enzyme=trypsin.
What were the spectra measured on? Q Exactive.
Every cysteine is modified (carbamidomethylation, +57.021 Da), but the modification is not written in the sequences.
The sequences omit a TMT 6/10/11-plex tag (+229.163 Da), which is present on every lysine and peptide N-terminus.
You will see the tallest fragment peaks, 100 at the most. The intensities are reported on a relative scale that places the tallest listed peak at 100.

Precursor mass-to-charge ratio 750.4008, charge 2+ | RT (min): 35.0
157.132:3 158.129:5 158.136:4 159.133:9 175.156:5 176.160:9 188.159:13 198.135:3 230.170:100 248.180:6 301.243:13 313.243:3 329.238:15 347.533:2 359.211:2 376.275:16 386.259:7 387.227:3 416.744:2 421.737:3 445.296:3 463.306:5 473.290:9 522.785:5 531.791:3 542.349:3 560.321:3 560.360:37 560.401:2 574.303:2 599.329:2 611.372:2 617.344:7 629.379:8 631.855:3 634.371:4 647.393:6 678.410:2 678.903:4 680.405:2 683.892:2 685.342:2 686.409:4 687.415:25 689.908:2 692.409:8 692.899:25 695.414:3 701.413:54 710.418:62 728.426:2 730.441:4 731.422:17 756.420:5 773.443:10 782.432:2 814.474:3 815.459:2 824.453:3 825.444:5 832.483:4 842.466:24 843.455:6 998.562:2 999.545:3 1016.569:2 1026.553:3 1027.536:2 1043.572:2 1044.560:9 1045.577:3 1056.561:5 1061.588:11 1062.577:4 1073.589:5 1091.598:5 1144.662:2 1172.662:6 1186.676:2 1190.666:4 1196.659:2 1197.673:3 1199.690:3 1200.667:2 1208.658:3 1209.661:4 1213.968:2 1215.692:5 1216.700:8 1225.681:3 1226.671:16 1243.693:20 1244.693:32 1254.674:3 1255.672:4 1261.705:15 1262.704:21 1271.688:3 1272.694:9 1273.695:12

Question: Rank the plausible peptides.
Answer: VGSSGRS[+79.9663]PSK (confident)

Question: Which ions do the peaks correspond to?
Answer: 376.275 [y1] | 463.306 [y2] | 560.360 [y3] | 329.238 [b1] | 386.259 [b2] | 473.290 [b3] | 560.321 [b4] | 617.344 [b5] | 773.443 [b6] | 387.227 [b6^2] | 542.349 [y3-H2O] | 629.379 [y4-H3PO4] | 1016.569 [y8-H3PO4] | 1073.589 [y9-H3PO4] | 599.329 [b5-H2O] | 756.420 [b6-NH3] | 842.466 [b7-H3PO4] | 421.737 [b7-H3PO4^2] | 1026.553 [b9-H3PO4] | 301.243 [a1] | 445.296 [a3] | 701.413 [p-H3PO4^2] | 230.170 [whole tag]

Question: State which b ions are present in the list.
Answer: b1, b2, b3, b4, b5 and b6.